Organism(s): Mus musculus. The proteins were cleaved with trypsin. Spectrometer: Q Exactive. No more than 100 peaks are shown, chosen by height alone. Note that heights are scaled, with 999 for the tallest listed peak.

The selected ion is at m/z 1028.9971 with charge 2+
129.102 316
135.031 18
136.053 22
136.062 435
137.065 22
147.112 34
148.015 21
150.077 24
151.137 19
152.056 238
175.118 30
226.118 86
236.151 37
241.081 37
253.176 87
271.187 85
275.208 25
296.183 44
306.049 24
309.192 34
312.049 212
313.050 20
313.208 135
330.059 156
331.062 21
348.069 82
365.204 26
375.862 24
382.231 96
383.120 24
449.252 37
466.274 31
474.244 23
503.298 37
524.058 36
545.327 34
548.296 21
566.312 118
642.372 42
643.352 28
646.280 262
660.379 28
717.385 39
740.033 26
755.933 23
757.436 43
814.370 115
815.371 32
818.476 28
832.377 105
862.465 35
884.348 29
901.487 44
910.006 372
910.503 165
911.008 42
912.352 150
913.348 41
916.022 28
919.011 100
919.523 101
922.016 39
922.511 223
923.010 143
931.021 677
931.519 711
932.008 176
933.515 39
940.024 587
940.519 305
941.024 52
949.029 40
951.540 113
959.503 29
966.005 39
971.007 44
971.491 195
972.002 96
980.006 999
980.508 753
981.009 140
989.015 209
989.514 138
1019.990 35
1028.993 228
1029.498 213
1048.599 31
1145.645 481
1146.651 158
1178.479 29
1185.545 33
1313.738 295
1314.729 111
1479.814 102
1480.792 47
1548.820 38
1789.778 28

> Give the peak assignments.
175.12 [y1 +R], 466.27 [y4 +PPP], 660.38 [y6 +PP], 757.44 [y7 +P], 951.54 [y9 +PP], 1048.60 [y10 +P], 1145.65 [y11 +P], 1313.74 [y13 +PA], 313.21 [b2 +RR], 912.35 [b7], 449.25 [y4-NH3], 643.35 [y6-NH3], 1479.81 [y15-H3PO4], 296.18 [b2-NH3], 382.23 [b3-H3PO4], 646.28 [b5-H3PO4], 814.37 [b7-H3PO4], 884.35 [a7], 980.01 [p-H3PO4++], 1019.99 [p-H2O++], 1028.99 [p++], 815.37 [b7-H3PO4 isotope], 913.35 [b7 isotope], 980.51 [p-H3PO4++ isotope], 981.01 [p-H3PO4++ 2nd isotope], 1029.50 [p++ isotope], 1146.65 [y11 isotope]

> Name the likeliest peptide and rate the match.
RRS(+79.97)PS(+79.97)PAPPPPPPPPPPR
ID confidence: firm, 99%